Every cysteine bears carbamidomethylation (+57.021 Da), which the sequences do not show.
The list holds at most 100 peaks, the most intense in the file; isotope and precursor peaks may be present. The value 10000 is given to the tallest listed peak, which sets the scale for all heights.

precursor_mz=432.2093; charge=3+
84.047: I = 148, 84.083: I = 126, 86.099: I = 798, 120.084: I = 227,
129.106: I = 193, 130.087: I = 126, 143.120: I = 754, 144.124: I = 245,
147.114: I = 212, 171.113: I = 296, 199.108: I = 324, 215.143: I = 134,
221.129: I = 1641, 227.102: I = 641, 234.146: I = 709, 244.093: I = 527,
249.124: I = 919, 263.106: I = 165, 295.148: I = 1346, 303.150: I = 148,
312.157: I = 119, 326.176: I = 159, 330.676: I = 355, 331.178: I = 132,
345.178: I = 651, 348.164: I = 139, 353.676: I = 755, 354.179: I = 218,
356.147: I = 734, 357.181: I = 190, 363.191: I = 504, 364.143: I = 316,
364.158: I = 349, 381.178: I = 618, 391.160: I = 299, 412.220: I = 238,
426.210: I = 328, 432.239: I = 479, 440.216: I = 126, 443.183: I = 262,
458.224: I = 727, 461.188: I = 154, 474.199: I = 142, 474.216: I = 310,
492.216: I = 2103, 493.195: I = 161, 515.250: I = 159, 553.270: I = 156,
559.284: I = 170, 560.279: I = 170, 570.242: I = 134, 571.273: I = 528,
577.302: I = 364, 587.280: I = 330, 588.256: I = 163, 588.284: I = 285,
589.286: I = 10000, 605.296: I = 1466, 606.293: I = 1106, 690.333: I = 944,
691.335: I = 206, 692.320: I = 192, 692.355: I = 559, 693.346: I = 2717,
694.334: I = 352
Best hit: TFDQLTPEESK
ID confidence: 0.99
Other candidates: none
PTMs: none | Formula: C56H87N13O22 | Error: -2.2 ppm | Matched intensity: 68% | Backbone bonds with an ion: 7 of 10 | Protein: Calumenin (CALU, O43852) | Protein positions: 60-70 | Taxon: Homo sapiens | Observed mass: 1293.606 Da
Annotation: y5 = 589.286, b4 = 492.216, a2 = 221.129, b5 = 605.296, y5++ = 295.148, y6 = 690.333, b2 = 249.124, Imm-L/I = 86.099, internal PEE = 356.147, internal DQLT = 458.224, y2 = 234.146, y3-H2O = 345.178, internal PE = 227.102, y5-H2O = 571.273, internal DQ = 244.093, y3 = 363.191, a5 = 577.302, b5-H2O = 587.280, p-H2O+++ = 426.210, internal TP = 199.108, internal FDQ = 391.160, internal TP-CO = 171.113, Imm-F = 120.084, y1 = 147.114, y6 isotope = 691.335, internal DQL = 357.181, internal FD = 263.106, b4-H2O = 474.199, y1-NH3 = 130.087

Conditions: Sample: Homo sapiens. Enzymatic digestion was performed using trypsin. Instrument used: TripleTOF 5600.